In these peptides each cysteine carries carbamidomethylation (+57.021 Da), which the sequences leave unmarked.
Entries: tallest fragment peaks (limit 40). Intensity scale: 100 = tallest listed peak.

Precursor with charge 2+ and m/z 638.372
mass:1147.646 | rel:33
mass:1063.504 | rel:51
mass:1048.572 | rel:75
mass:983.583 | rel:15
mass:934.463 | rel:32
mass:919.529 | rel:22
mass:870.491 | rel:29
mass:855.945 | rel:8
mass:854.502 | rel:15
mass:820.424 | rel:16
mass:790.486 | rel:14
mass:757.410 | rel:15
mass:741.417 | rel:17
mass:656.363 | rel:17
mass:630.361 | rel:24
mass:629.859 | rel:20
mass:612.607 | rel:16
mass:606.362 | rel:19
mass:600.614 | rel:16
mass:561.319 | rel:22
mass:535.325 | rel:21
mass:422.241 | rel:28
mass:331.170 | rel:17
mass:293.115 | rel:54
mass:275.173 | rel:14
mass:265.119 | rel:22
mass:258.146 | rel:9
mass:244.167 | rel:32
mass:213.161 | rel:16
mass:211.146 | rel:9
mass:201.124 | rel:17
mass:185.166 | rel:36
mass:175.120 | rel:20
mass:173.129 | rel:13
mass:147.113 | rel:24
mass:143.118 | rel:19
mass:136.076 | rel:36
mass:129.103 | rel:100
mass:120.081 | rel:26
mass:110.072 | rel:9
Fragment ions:
imm. F 120.08
y1-18 129.10
y1 147.11
b2-17 211.15
y2-17 258.15
y2 275.17
y3 422.24
y4 535.33
y5 606.36
parent-17^2 629.86
parent-17^2 isotope 630.36
b7 741.42
y7 790.49
b8 854.50
y8 919.53
y9 1048.57
y10 1147.65
Assignment: KVEEAIALFQK
Assignment confidence: 99%
Modifications: none; Explained intensity: 47%; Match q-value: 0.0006

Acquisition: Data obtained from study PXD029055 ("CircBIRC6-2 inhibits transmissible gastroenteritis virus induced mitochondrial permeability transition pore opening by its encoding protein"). Taxonomy: Sus scrofa domesticus. IPEC-J2 cells transfected with Flag-BIRC6-236aa for 48 h, then infected with TGEV at 1 MOI for 12 h. Lysates immunoprecipitated with anti-Flag or IgG on protein A/G agarose, run on SDS-PAGE, trypsin digested, nanoLC-MS/MS on Orbitrap (DDA). Recorded for this sample: strain: IPEC-J2; material: cells; genotype: overexpression of Flag-BIRC6-236aa; treatment: TGEV infection; dose: 1 MOI; time: 12 h after infection; extract: anti-Flag immunoprecipitate. The peptides result from digestion with trypsin. Which instrument and fragmentation? Orbitrap Fusion Lumos and HCD.